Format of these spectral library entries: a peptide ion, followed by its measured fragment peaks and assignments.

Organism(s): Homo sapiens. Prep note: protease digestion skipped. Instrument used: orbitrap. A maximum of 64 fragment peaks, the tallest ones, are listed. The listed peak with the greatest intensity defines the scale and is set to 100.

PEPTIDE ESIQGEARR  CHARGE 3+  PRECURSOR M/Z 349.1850
84.045	15 [imm. E-H2O]
86.097	71 [imm. L/I]
101.072	11 [imm. Q]
102.055	8 [a1]
112.087	5 [imm. R-NH3]
126.055	7
131.118	2
141.066	2
159.076	2 [GE-CO internal]
169.061	2 [GE-H2O internal]
171.077	8
173.129	10 [SI-CO internal]
175.120	13 [y1]
181.061	1
187.071	2 [GE internal]
189.087	2 [a2]
199.072	6 [b2-H2O]
201.123	1 [SI internal]
217.083	1 [b2]
227.624	2
242.151	3 [IQ internal]
266.150	6 [y4 2+]
277.147	1
284.160	3
286.151	2 [y5-NH3 2+]
294.144	3
298.103	2
312.155	3 [b3-H2O]
314.194	3 [y2-NH3]
329.178	2
385.231	7 [y3-NH3]
402.256	27 [y3]
414.209	1 [GEAR internal]
432.221	1
450.239	2 [y8-NH3 2+]
514.273	2 [y4-NH3]
542.270	2
543.252	2
571.293	4 [y5-NH3]
588.323	99 [y5]
681.343	13
698.368	3 [y6-H2O]
699.359	100 [y6-NH3]
716.380	92 [y6]
794.427	8
829.464	33 [y7]
916.494	19 [y8]
Probability correct: 99%

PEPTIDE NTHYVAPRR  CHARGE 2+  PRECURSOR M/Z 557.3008
110.072	4 [imm. H]
112.088	1 [imm. R-NH3]
116.071	1
131.082	2
157.109	1 [y1-H2O]
159.077	4
175.120	8 [y1]
213.124	1
258.145	1
291.121	1
301.130	1
335.144	1 [b3-H2O]
353.156	3 [b3]
428.268	2 [y3]
496.218	1
499.310	2 [y4]
516.217	2 [b4]
534.830	1
539.247	2
539.786	1
547.833	3
548.326	10
581.350	2 [y5-NH3]
582.212	2
598.375	3 [y5]
669.240	1
726.268	6
741.378	1
744.414	3 [y6-NH3]
761.442	4 [y6]
825.337	2
855.308	8
881.477	3 [y7-NH3]
898.491	10 [y7]
939.476	2 [b8]
956.560	15
957.492	2
999.545	3 [y8]
1052.634	6
1070.647	6
1079.542	2
1096.572	16
1113.588	100 [precursor]
Probability correct: 99%

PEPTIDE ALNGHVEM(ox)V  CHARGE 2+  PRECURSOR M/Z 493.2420
70.066	12
72.081	24 [imm. V]
74.061	6
86.097	57 [imm. L/I]
87.056	6 [imm. N]
102.056	3 [imm. E]
110.071	6 [imm. H]
118.087	7 [y1]
129.103	5
136.076	7
157.134	100 [a2]
173.093	3
175.119	10
183.113	3
185.129	31 [b2]
200.139	3
201.124	7 [y2-CH4SO]
216.099	6
226.083	3
228.135	3
229.155	13
237.134	3
244.093	8
257.142	3
265.122	8 [y2]
309.130	12 [NGH internal]
313.188	4
313.709	3
314.211	4
334.179	6
339.205	4
344.716	3
347.167	3
380.203	4
385.510	4
385.846	3
388.232	8
408.202	11 [NGHV internal]
465.257	3
483.792	6
484.328	6
516.327	11
537.240	10
585.372	5
592.315	4 [b6]
610.389	5
620.284	4
623.318	4 [y6-CH4SO]
627.412	4
628.411	14
667.362	5
684.278	15
687.322	5 [y6]
700.434	7
720.333	3
721.362	14 [b7]
737.358	21 [y7-CH4SO]
771.444	5
801.354	14 [y7]
801.499	35
868.396	7 [b8]
921.479	7
984.587	83
1154.666	9
Probability correct: 98%